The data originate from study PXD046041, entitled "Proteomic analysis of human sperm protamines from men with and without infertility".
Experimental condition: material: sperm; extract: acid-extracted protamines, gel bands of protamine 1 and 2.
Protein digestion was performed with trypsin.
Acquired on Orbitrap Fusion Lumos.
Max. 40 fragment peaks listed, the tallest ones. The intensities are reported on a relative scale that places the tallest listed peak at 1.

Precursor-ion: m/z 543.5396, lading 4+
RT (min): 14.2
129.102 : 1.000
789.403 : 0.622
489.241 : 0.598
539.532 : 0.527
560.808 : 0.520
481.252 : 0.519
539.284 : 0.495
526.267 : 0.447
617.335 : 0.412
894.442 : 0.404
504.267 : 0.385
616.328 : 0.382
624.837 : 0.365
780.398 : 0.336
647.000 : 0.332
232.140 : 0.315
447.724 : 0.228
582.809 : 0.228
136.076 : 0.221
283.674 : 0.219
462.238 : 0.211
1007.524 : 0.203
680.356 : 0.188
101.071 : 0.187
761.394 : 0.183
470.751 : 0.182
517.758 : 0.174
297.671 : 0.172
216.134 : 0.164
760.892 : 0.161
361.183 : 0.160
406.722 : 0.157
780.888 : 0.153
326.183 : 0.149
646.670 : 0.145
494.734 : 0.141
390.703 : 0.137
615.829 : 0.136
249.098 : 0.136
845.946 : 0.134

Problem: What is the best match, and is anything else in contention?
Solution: SKQHLGGSQQLLNYKQEGR (high)

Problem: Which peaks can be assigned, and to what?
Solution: 101.071 imm. Q | 136.076 imm. Y | 216.134 b2 | 232.140 y2 | 297.671 b5 2+ | 326.183 b6 2+ | 361.183 y3 | 390.703 y6 2+ | 447.724 y7 2+ | 462.238 b9 2+ | 481.252 b4 | 489.241 y4 | 504.267 y8 2+ | 517.758 b10-NH3 2+ | 526.267 b10 2+ | 539.284 precursor-NH3 4+ | 539.532 precursor-NH3 4+ M+1 | 560.808 y9 2+ | 582.809 b11 2+ | 615.829 y10-H2O 2+ | 616.328 y10-NH3 2+ | 617.335 y5 | 624.837 y10 2+ | 680.356 y11-NH3 2+ | 760.892 y13 2+ | 761.394 y13 2+ M+1 | 780.398 y6 | 780.888 y14-NH3 2+ | 789.403 y14 2+ | 845.946 y15 2+ | 894.442 y7 | 1007.524 y8